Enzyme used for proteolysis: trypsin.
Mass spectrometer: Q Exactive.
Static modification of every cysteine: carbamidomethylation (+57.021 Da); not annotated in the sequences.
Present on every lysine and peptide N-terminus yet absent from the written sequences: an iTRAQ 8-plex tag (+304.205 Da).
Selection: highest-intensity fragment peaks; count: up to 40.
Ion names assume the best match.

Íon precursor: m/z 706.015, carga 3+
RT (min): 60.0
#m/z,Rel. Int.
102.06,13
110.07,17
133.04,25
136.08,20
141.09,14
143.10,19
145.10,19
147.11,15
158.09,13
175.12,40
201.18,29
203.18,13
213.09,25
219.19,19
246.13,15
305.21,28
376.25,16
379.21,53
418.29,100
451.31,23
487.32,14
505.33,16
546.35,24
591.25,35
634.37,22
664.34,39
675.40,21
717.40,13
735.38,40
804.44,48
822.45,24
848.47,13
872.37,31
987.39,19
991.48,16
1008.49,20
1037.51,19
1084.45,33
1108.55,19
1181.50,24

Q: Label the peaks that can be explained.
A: 102.06 = imm. E | 133.04 = imm. C(cam) | 158.09 = y1-NH3 | 175.12 = y1 | 379.21 = y3 | 418.29 = b1 | 546.35 = b2 | 664.34 = y6 | 675.40 = b3 | 735.38 = y7 | 848.47 = y8 | 991.48 = b6-H2O | 1008.49 = y9 | 1108.55 = b7

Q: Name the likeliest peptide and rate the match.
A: LQESCSVCLAGLDGFR (99%)

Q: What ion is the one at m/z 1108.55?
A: The peak at m/z 1108.55 is b7: the first 7 residues (LQESCSV), charge 1+.

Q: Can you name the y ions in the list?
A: y1, y3, y6, y7, y8 and y9.

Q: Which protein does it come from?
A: EMILIN-1 (EMILIN1, Q9Y6C2), residues 298 to 313.

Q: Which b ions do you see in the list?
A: b1, b2, b3 and b7.